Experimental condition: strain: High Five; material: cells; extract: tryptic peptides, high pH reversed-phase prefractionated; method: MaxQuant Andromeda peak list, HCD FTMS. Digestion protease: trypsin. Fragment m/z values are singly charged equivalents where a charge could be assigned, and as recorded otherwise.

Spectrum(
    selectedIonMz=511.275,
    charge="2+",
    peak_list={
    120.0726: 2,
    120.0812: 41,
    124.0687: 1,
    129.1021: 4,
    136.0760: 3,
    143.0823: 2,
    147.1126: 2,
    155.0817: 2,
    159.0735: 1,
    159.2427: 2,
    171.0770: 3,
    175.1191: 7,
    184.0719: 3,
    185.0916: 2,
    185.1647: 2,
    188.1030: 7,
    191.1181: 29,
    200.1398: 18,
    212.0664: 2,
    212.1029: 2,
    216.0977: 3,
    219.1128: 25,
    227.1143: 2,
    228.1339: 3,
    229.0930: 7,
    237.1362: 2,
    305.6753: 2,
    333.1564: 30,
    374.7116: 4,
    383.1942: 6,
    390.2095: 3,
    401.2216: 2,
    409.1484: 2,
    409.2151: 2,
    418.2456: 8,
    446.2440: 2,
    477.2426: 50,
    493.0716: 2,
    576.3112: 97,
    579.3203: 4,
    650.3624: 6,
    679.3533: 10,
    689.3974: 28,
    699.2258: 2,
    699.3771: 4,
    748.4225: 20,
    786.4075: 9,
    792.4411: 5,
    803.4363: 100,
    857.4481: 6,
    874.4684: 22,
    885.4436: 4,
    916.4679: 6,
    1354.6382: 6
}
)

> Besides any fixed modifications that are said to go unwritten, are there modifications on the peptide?
No, nothing to report.

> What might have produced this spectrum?
FANIVSNTR (confident, 99%)

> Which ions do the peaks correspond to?
ion	m/z
y1	175.1191
y3	390.2095
y4	477.2426
y5	576.3112
y6	689.3974
y7	803.4363
y8	874.4684
b2	219.1128
b3	333.1564
b4	446.2440
y7-NH3	786.4075
y8-NH3	857.4481
a2	191.1181
a4	418.2456
internal-NT-CO	188.1030
internal-NI-CO	200.1398
internal-NT	216.0977
internal-NI	228.1339
F immonium	120.0812

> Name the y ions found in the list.
y1, y3, y4, y5, y6, y7 and y8.